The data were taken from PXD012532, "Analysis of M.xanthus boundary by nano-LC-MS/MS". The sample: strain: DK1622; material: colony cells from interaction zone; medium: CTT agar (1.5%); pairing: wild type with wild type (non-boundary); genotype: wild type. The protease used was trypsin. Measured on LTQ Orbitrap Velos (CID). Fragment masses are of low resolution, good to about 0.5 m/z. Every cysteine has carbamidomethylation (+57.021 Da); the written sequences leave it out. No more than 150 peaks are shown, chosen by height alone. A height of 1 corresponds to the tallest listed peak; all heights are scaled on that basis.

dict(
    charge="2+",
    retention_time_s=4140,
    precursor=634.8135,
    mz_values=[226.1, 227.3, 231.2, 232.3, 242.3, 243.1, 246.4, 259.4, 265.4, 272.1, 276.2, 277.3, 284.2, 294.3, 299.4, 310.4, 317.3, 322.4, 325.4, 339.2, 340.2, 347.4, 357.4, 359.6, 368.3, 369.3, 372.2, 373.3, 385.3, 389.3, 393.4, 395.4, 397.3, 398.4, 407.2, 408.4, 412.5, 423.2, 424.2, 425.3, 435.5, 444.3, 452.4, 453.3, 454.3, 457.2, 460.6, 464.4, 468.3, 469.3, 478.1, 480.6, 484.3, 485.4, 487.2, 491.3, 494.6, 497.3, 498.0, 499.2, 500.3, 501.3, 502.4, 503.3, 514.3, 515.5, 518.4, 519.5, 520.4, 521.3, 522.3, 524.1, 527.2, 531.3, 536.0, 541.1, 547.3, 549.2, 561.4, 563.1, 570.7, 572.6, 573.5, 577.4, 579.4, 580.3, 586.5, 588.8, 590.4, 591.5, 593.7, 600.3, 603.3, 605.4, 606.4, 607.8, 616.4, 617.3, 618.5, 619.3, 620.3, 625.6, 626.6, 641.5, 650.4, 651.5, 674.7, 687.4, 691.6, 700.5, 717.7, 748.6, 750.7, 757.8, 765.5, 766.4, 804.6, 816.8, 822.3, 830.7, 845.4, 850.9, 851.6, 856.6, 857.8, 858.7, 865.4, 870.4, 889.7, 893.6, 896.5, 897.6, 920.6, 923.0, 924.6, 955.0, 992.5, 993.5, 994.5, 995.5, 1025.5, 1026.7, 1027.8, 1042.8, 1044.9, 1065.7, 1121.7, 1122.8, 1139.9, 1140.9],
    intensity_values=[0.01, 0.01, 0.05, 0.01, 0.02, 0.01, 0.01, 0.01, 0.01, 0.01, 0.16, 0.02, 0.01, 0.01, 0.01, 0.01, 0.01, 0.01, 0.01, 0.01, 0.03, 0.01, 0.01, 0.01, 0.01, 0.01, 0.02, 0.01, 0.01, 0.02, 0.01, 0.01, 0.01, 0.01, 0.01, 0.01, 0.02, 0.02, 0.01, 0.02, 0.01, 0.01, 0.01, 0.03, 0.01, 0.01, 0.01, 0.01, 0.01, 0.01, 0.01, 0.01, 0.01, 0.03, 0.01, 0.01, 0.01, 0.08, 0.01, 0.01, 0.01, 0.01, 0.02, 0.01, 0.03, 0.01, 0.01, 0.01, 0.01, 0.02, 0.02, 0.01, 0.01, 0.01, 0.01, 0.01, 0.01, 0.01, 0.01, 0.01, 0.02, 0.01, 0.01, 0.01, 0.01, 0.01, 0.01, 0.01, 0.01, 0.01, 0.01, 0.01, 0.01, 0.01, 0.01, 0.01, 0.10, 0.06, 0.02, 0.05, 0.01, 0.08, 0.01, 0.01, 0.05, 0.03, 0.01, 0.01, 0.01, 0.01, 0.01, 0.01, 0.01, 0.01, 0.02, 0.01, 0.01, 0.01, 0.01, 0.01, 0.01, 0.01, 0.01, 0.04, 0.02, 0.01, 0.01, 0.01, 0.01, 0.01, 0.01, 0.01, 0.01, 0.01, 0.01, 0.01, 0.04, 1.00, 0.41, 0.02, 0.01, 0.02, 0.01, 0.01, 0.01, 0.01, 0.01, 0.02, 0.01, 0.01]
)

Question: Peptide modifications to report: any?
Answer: No reportable modification.

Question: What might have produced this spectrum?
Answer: FKPMDMGLAMK
Conf.: 0.99

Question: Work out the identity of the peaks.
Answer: 276.2 is b2, 497.3 is y9^2, 619.3 is b5, 620.3 is b5+i, 650.4 is y6, 651.5 is y6+i, 993.5 is y9, 994.5 is y9+i

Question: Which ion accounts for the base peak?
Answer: That's y9 at m/z 993.5, in other words the last 9 residues (PMDMGLAMK), charge 1+.

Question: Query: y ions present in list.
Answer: y6 and y9.